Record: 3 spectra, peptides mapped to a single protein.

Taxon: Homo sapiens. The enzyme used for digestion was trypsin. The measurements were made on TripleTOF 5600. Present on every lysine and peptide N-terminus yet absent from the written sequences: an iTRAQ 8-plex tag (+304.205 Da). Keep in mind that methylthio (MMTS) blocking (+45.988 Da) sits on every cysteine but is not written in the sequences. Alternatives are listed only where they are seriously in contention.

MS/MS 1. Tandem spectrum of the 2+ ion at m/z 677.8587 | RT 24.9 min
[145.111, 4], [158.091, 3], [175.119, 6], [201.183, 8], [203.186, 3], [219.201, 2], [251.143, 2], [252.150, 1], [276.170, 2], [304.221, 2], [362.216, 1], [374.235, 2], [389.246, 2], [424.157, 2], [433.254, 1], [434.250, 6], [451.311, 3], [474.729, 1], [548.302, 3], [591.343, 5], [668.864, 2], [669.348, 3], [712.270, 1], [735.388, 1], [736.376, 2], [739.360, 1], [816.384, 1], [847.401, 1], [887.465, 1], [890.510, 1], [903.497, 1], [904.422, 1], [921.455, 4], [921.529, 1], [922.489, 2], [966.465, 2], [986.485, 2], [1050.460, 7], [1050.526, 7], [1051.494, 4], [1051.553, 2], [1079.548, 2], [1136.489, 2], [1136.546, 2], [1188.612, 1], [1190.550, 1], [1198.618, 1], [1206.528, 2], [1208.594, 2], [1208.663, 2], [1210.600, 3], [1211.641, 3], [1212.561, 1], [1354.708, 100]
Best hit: ENSETTLTR
ID confidence: confident
Close rivals: -
Peak labels:
158.091 y1-NH3
175.119 y1
276.170 y2
389.246 y3
434.250 b1
548.302 b2
591.343 y5
668.864 parent-H2O++
669.348 parent-NH3++
847.401 b5-H2O
904.422 y8-NH3
921.455 y8
966.465 b6
1051.553 a7
1079.548 b7
1354.708 parent

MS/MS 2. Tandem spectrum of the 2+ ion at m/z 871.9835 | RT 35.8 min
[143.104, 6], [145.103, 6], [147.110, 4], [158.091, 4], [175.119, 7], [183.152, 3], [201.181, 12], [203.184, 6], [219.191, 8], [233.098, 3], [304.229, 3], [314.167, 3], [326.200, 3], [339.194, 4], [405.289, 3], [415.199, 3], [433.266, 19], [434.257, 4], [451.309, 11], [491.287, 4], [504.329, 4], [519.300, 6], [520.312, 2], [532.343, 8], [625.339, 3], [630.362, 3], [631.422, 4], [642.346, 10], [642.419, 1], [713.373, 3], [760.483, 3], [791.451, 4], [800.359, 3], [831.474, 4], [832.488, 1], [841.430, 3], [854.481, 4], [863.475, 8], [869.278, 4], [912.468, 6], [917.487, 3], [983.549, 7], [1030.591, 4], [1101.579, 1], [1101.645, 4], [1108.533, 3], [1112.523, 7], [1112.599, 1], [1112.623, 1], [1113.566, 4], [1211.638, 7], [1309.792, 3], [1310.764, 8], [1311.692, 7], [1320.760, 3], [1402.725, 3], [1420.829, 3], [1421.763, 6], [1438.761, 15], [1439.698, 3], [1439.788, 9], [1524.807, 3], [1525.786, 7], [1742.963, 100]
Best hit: QVVEAAQAPIQER
ID confidence: confident
Close rivals: -
Peak labels:
158.091 y1-NH3
175.119 y1
415.199 y3-NH3
433.266 b1
532.343 b2
625.339 y5-NH3
642.346 y5
831.474 b5
863.475 parent-NH3++
912.468 y8
1030.591 b7
1211.638 y11
1439.788 b11
1742.963 parent

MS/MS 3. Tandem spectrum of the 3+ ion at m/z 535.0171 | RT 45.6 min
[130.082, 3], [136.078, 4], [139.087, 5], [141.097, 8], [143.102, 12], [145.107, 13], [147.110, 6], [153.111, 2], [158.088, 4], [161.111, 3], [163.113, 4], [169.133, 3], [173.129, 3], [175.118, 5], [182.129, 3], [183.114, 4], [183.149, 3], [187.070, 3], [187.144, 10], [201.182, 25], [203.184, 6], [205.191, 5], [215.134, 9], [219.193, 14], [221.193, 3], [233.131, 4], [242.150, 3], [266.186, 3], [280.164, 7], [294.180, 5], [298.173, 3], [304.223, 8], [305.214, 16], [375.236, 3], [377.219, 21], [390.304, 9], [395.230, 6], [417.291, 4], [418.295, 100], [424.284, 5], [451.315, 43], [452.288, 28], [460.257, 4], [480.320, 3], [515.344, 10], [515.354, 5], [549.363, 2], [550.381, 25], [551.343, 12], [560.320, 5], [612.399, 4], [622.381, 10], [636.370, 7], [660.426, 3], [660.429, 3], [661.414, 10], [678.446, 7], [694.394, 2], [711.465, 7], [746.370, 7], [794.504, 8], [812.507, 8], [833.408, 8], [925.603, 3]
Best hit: LPPVTLQVK
ID confidence: confident
Close rivals: -
Peak labels:
280.164 int(PVT-H2O)
294.180 int(PPV)
298.173 int(PVT)
305.214 cleaved tag
390.304 a1
395.230 int(PPVT)
418.295 b1
451.315 y1
515.354 b2
550.381 y2
612.399 b3
636.370 int(PPVTLQ)
660.429 y3-H2O
661.414 y3-NH3
678.446 y3
711.465 b4
794.504 b5-H2O
812.507 b5
925.603 b6

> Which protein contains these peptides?
Ladinin-1 (LAD1, O00515).

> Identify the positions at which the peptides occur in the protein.
QVVEAAQAPIQER (100-112), LPPVTLQVK (336-344), ENSETTLTR (383-391).

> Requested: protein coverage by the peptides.
Out of 517 residues, 31; that is 6%.